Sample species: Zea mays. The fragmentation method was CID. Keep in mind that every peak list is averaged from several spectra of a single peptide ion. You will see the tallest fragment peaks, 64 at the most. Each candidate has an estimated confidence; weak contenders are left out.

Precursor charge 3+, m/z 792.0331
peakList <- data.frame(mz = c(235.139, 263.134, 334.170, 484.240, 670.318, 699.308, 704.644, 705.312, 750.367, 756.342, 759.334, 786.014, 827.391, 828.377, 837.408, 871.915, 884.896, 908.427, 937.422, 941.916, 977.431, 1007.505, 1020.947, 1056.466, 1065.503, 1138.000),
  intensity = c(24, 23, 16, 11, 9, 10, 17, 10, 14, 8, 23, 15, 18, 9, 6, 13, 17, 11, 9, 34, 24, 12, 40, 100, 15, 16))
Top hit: VYASANDAAENNFVTHWLNTH [0.99]
Molecular formula: C105H148N30O34
Calculated monoisotopic mass: 2373.0774 Da
Intensity explained: 79%
Backbone bonds with an ion: 12 of 20
Peak assignments:
484.240 y4
670.318 y5
908.427 y7
1007.505 y8
756.342 y12^2+
827.391 y14^2+
884.896 y15^2+
941.916 y16^2+
977.431 y17^2+
1020.947 y18^2+
1056.466 y19^2+
704.644 y19^3+
1138.000 y20^2+
263.134 b2
334.170 b3
235.139 a2
786.014 parent-H2O^3+